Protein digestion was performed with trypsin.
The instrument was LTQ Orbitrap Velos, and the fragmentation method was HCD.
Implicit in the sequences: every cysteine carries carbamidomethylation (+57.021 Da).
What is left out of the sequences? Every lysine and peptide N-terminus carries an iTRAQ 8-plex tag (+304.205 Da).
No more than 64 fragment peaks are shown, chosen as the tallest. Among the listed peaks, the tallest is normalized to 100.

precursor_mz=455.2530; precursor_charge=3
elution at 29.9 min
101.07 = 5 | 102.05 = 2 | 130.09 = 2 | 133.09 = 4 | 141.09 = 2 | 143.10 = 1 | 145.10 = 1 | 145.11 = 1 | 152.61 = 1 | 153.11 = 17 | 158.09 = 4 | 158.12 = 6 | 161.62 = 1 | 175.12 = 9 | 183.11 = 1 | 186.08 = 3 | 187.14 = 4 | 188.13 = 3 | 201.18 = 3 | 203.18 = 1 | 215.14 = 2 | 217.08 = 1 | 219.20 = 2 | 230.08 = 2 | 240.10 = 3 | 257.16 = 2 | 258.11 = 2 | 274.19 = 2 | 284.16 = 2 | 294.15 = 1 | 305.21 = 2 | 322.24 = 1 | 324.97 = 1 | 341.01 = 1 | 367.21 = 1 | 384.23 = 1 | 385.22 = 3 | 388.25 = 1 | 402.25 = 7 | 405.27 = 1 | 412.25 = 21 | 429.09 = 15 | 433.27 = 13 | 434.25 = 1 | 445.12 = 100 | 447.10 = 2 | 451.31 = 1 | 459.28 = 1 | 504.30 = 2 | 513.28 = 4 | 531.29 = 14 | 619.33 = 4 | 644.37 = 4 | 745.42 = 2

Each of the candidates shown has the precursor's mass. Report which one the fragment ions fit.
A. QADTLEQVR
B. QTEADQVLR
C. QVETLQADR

QADTLEQVR, option A. Looking at matched b and y ions, we get 9 for A, 2 for B and 2 for C.

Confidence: 0.99
Interpreted peaks:
y1 175.12
y2 274.19
y3 402.25
y4 531.29
y5 644.37
y6 745.42
b1 433.27
b2 504.30
b3 619.33
y1-NH3 158.09
y2-NH3 257.16
y3-H2O 384.23
y3-NH3 385.22
y4-H2O 513.28
a1 405.27
Imm-Q 101.07
Imm-E 102.05
whole tag 305.21